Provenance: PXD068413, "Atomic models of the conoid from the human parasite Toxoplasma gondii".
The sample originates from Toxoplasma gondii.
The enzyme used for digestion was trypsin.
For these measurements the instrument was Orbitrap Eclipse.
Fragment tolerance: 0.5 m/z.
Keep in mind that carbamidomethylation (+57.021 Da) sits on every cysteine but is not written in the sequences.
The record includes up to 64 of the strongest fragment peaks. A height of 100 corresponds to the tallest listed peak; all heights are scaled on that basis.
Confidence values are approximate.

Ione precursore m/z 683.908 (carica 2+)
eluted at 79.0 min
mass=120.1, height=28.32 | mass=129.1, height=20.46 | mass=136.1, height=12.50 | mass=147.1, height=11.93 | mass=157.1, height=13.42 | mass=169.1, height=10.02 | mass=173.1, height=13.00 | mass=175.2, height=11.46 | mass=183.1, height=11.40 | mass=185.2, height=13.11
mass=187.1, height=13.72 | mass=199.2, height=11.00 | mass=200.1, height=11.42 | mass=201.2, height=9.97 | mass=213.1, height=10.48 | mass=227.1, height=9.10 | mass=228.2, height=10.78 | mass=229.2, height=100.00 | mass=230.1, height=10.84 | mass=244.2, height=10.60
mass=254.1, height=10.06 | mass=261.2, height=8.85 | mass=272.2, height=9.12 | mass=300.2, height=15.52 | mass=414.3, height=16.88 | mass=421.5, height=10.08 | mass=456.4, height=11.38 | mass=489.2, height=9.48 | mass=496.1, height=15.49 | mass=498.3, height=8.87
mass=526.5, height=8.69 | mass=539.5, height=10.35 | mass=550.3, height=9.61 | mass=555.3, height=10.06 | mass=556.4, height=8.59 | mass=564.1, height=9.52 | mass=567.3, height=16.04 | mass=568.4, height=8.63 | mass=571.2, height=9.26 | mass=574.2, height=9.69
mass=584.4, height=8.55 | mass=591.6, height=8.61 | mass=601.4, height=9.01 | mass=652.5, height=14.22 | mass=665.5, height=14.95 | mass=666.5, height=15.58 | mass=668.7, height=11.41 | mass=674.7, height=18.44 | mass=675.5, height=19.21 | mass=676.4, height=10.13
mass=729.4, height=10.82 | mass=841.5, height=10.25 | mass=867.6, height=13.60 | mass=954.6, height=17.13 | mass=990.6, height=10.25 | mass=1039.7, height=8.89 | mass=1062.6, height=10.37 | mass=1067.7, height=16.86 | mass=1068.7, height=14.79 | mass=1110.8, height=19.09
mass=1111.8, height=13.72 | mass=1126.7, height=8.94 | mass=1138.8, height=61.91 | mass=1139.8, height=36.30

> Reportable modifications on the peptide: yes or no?
No, none.

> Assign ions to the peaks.
300.2: y3 +APL
526.5: y5 +LL
1138.8: y10
498.3: b4
841.5: b7 +QSQ
954.6: b8 +L
1067.7: b9 +L
1039.7: a9
1110.8: a10
229.2: y2 or b2
1139.8: y10 iso1

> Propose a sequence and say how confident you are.
LDRLQSQLLAPL
How sure: confident
Runners-up: none